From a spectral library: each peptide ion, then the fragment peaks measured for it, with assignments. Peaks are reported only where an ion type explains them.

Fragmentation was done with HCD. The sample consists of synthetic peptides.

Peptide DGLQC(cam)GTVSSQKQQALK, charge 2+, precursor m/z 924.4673
{147.114, 49} <y1>
{260.197, 88} <y2>
{268.128, 54} <b3-H2O>
{286.140, 97} <b3>
{331.235, 98} <y3>
{414.202, 71} <b4>
{459.295, 65} <y4>
{574.235, 75} <b5>
{587.351, 64} <y5>
{714.300, 54} <b7-H2O>
{715.449, 55} <y6>
{717.878, 183} <y13++>
{732.304, 50} <b7>
{773.396, 119} <y14-NH3++>
{781.907, 188} <y14++>
{786.360, 55} <b15-NH3++>
{794.876, 132} <b15++>
{813.362, 123} <b8-H2O>
{831.366, 58} <b8>
{838.442, 52} <y15++>
{843.505, 47} <y7>
{851.424, 129} <b16++>
{866.952, 534} <y16++>
{915.455, 497} <prec-H2O++>
{915.957, 1000} <prec-NH3++>
{930.541, 79} <y8>
{1017.569, 442} <y9>
{1116.648, 147} <y10>
{1217.676, 43} <y11>
{1274.691, 195} <y12>
{1389.656, 46} <b13>
{1390.648, 50} <b13 isotope>
{1434.732, 201} <y13>
{1517.727, 77} <b14>
Assignment confidence: 99%

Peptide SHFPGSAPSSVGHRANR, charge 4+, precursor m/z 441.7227
{110.071, 67} <H immonium>
{120.081, 54} <F immonium>
{141.102, 38} <int AP-CO>
{169.097, 36} <int AP>
{175.119, 65} <y1>
{225.098, 66} <b2>
{289.162, 54} <y2>
{333.653, 53} <b7-H2O++>
{360.860, 600} <y10+++>
{372.166, 195} <b3>
{448.744, 120} <y8++>
{492.259, 387} <y9++>
{526.241, 39} <b5>
{531.782, 136} <y10-H2O++>
{532.275, 90} <y10-NH3++>
{540.786, 1000} <y10++>
{595.261, 126} <b6-H2O>
{613.272, 103} <b6>
{684.309, 102} <b7>
Assignment confidence: 99%

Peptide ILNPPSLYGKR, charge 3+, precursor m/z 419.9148
{136.075, 12} <Y immonium>
{175.119, 19} <y1>
{184.108, 45} <int NP-CO>
{199.180, 365} <a2>
{212.103, 38} <int NP>
{227.175, 213} <b2>
{228.135, 43} <int LN>
{306.511, 15} <y8+++>
{341.218, 53} <b3>
{344.524, 18} <y9+++>
{360.238, 14} <y3>
{382.221, 12} <y10+++>
{410.738, 140} <y7++>
{450.259, 14} <y8-H2O++>
{459.263, 1000} <y8++>
{507.280, 39} <y9-H2O++>
{507.773, 229} <y9-NH3++>
{516.285, 846} <y9++>
{523.300, 23} <y4>
{564.313, 14} <y10-NH3++>
{572.827, 167} <y10++>
{723.413, 24} <y6>
{820.467, 141} <y7>
{917.517, 30} <y8>
Assignment confidence: 99%

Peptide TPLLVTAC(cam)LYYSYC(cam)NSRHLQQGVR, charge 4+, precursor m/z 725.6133
{133.043, 105} <C(cam) immonium>
{136.076, 581} <Y immonium>
{171.113, 111} <a2>
{183.149, 66} <int PL-CO>
{185.165, 58} <int LV-CO>
{199.108, 112} <b2>
{199.181, 59} <int LL-CO>
{211.144, 78} <int PL>
{213.160, 53} <int LV>
{227.175, 74} <int LL>
{312.192, 196} <b3>
{324.228, 48} <int PLL>
{425.275, 163} <b4>
{524.344, 111} <b5>
{535.595, 53} <y13+++>
{589.950, 217} <y14+++>
{644.302, 103} <y15+++>
{677.841, 145} <y11++>
{678.417, 51} <b7-H2O>
{696.430, 67} <b7>
{700.351, 113} <y23++++>
{700.602, 164} <y23++++ isotope>
{700.854, 115} <y23++++ 2nd isotope>
{721.360, 53} <prec-NH3++++>
{735.340, 73} <y17+++>
{735.676, 129} <y17+++ isotope>
{759.022, 89} <y18+++>
{759.371, 279} <y12++>
{792.704, 181} <y19+++>
{802.889, 784} <y13++>
{825.727, 193} <y20+++>
{856.460, 153} <b8>
{863.424, 76} <y21+++>
{875.911, 57} <y14-NH3++>
{884.421, 1000} <y14++>
{965.952, 603} <y15++>
{969.544, 150} <b9>
{1022.494, 192} <y16++>
{1102.506, 137} <y17++>
{1132.609, 49} <b10>
{1138.026, 76} <y18++>
{1188.550, 123} <y19++>
Assignment confidence: 98%

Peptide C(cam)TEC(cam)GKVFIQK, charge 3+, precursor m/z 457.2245
{120.081, 102} <F immonium>
{129.102, 377} <y1-H2O>
{130.086, 85} <y1-NH3>
{133.043, 248} <a1>
{147.113, 211} <y1>
{186.124, 45} <int GK>
{234.091, 181} <a2>
{257.161, 53} <y2-H2O>
{258.145, 84} <y2-NH3>
{262.086, 151} <b2>
{268.165, 45} <y4++>
{275.171, 98} <y2>
{317.700, 47} <y5++>
{346.154, 41} <int C(cam)GK>
{368.642, 40} <b6++>
{373.117, 43} <b3-H2O>
{388.255, 143} <y3>
{391.128, 55} <b3>
{409.171, 36} <b7-H2O++>
{410.258, 148} <y7++>
{418.176, 53} <b7++>
{445.220, 35} <int C(cam)GKV>
{451.222, 1000} <prec-H2O+++>
{490.273, 381} <y8++>
{491.709, 80} <b8++>
{535.324, 325} <y4>
{545.790, 404} <y9-H2O++>
{548.253, 53} <b9++>
{554.795, 700} <y9++>
{596.313, 82} <y10-H2O++>
{605.319, 590} <y10++>
{634.393, 192} <y5>
{736.275, 39} <b6>
{818.318, 38} <b7-NH3>
{819.510, 38} <y7>
{982.412, 56} <b8>
Assignment confidence: 99%

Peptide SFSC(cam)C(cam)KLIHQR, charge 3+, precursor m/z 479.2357
{120.081, 14} <F immonium>
{175.119, 16} <y1>
{207.113, 357} <a2>
{220.622, 22} <y3++>
{235.108, 113} <b2>
{303.178, 13} <y2>
{322.139, 12} <b3>
{401.203, 86} <y9+++>
{440.236, 69} <y3>
{442.194, 12} <b7++>
{450.225, 73} <y10+++>
{473.232, 219} <prec-H2O+++>
{553.322, 26} <y4>
{557.783, 82} <y8++>
{592.294, 11} <y9-H2O++>
{592.785, 18} <y9-NH3++>
{601.300, 1000} <y9++>
{666.409, 11} <y5>
{674.831, 43} <y10++>
{883.377, 28} <b7>
Assignment confidence: 99%